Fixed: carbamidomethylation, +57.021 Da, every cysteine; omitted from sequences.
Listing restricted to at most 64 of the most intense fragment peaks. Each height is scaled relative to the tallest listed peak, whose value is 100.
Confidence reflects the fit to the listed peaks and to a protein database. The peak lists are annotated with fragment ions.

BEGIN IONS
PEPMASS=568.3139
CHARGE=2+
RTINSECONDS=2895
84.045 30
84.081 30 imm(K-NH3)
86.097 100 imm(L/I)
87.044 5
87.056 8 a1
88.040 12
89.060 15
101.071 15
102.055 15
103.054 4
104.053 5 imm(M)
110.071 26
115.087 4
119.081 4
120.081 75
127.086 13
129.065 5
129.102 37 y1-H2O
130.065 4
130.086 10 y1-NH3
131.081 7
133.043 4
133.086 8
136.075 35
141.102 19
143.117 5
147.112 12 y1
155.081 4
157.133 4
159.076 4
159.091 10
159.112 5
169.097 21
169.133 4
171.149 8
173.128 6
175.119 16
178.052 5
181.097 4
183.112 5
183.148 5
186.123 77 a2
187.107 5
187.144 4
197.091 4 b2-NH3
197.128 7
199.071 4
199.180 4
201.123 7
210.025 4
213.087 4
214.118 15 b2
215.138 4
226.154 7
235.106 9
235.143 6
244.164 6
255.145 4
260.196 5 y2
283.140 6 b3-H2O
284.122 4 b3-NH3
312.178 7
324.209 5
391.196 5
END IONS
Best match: NVSVMTMILK
Probability correct: 55%
Lower-ranked matches: another sequence or form (prob. 45%)

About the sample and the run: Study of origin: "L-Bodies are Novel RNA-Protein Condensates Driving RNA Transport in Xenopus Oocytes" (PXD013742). The sample derives from Xenopus laevis. Sample conditions: material: oocyte lysate, cross-linked, size-exclusion void-volume fractions; time: stage II oocyte. Digestion enzyme: trypsin. MS instrument: Q Exactive.